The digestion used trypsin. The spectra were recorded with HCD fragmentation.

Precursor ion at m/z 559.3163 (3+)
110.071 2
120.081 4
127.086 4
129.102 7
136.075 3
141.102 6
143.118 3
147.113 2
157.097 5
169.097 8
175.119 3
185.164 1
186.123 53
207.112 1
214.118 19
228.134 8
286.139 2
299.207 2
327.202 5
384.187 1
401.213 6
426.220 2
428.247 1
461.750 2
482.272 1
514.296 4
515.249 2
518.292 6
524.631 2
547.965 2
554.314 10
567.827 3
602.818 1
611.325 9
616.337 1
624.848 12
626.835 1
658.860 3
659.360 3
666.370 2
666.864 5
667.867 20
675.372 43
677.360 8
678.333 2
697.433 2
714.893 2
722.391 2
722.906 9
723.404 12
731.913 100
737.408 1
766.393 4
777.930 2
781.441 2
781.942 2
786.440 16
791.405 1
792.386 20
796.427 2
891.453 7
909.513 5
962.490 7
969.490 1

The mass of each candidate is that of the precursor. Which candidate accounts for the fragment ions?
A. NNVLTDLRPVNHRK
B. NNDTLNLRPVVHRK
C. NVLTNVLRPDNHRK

NVLTNVLRPDNHRK, option C.

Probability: 99%
Explained peaks: y12(2+) (731.913) | a2 (186.123) | y11(2+) (675.372) | b2 (214.118) | y12-NH3(2+) (723.404) | y10(2+) (624.848) | y4 (554.314) | y12-H2O(2+) (722.906) | y1-H2O (129.102) | y8(2+) (518.292) | b3 (327.202) | y11-NH3(2+) (666.864) | y6 (766.393) | y9(2+) (567.827) | y11-H2O(2+) (666.370) | y13(2+)+i (781.942) | a3 (299.207) | H immonium (110.071) | y13(2+) (781.441) | y1 (147.113) | y7(2+) (461.750) | int(LRPD) (482.272) | b4 (428.247) | y10-NH3(2+) (616.337)